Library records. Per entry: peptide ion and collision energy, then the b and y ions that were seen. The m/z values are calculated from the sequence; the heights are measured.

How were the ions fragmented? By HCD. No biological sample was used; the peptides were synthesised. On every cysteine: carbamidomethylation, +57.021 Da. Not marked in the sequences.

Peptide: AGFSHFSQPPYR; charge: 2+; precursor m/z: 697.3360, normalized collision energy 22
175.119 110 y1
276.134 40 b3
363.166 50 b4
435.235 60 y3
500.225 300 b5
516.257 360 y8(2+)
532.288 999 y4
559.773 360 y9(2+)
633.307 200 y10(2+)
647.294 420 b6
660.346 150 y5
661.817 70 y11(2+)
734.326 120 b7
747.378 579 y6
862.384 599 b8
894.447 460 y7
959.437 30 b9
1031.506 130 y8
1118.538 60 y9
1219.553 30 b11

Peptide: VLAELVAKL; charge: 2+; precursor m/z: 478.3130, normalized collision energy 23
132.102 70 y1
213.160 410 b2
260.197 50 y2
284.197 60 b3
331.234 60 y3
372.237 10 y7(2+)
412.766 40 b8(2+)
413.239 50 b4
428.779 40 y8(2+)
430.302 70 y4
526.324 30 b5
543.386 90 y5
625.392 40 b6
672.429 150 y6
696.429 50 b7
743.466 999 y7
824.524 30 b8
856.550 160 y8

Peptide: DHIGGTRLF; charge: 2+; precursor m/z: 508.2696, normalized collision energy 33
166.086 40 y1
253.093 999 b2
366.177 170 b3
369.188 20 b7(2+)
425.730 20 b8(2+)
450.756 80 y8(2+)
593.341 70 y5
650.362 919 y6
763.446 659 y7

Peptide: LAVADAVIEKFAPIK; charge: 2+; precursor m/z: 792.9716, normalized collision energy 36
147.113 210 y1
185.128 999 b2
260.197 90 y2
284.197 400 b3
355.234 80 b4
357.250 569 y3
428.287 240 y4
470.261 210 b5
473.292 20 y8(2+)
541.298 150 b6
558.345 30 y10(2+)
575.355 230 y5
615.858 40 y11(2+)
640.366 90 b7
651.377 80 y12(2+)
700.911 30 y13(2+)
703.450 230 y6
736.430 20 y14(2+)
832.493 330 y7
945.577 539 y8
1044.645 260 y9
1115.682 190 y10
1228.694 30 b12
1230.709 260 y11
1301.746 270 y12
1400.815 20 y13

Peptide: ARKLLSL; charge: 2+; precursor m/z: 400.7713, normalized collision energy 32
132.102 679 y1
219.134 999 y2
228.146 130 b2
235.166 80 b4(2+)
291.708 170 b5(2+)
335.224 280 b6(2+)
356.240 250 b3
469.325 599 b4
582.409 889 b5
669.441 270 b6